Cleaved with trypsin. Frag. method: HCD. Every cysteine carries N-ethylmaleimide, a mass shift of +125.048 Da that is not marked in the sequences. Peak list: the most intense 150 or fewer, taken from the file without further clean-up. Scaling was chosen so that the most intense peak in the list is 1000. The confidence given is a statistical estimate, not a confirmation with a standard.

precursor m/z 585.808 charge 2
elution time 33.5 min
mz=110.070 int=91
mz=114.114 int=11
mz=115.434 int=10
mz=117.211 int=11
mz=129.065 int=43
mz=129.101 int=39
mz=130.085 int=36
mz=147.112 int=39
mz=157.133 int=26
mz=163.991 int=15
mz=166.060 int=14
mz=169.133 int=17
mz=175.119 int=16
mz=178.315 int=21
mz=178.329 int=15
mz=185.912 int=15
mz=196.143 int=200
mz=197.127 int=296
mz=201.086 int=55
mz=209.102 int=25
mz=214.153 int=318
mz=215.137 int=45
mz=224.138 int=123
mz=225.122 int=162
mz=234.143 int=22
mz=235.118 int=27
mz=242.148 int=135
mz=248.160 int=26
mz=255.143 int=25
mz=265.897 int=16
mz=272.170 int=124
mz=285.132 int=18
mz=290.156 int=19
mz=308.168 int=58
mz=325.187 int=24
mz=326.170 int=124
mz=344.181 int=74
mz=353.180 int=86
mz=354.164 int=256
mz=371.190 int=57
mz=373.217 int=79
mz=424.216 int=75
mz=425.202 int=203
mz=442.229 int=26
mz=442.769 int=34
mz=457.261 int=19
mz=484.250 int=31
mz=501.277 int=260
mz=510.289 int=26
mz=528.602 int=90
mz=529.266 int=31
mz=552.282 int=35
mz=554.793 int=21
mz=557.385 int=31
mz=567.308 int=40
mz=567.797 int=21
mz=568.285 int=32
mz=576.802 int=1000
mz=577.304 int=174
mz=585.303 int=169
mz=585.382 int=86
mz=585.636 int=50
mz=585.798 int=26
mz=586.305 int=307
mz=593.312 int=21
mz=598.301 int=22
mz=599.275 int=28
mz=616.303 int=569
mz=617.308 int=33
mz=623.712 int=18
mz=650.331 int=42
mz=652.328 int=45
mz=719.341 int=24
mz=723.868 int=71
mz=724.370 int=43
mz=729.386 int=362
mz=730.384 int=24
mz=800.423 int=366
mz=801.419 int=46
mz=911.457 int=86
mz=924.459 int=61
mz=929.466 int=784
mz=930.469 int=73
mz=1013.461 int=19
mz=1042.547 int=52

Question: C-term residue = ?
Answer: It is arginine (R).

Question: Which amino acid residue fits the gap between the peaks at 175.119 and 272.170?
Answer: gap=97.051; residue=proline (P); residue mass=97.053

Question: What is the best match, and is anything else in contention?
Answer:
#1 QIEAIDQTPR (very high, 99%)

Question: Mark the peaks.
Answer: 175.119 y1; 272.170 y2; 373.217 y3; 501.277 y4; 616.303 y5; 729.386 y6; 800.423 y7; 929.466 y8; 1042.547 y9; 242.148 b2; 371.190 b3; 442.229 b4; 255.143 y2-NH3; 484.250 y4-NH3; 599.275 y5-NH3; 911.457 y8-H2O; 224.138 b2-H2O; 225.122 b2-NH3; 353.180 b3-H2O; 354.164 b3-NH3; 424.216 b4-H2O; 425.202 b4-NH3; 652.328 b6-H2O; 214.153 a2; 576.802 parent-H2O 2+; 201.086 internal-EA; 577.304 parent-H2O 2+ 13C; 617.308 y5 13C; 730.384 y6 13C; 930.469 y8 13C

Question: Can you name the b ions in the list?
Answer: b2, b3 and b4.

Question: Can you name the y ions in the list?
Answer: y1, y2, y3, y4, y5, y6, y7, y8 and y9.

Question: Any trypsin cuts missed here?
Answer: Missed cleavages: none.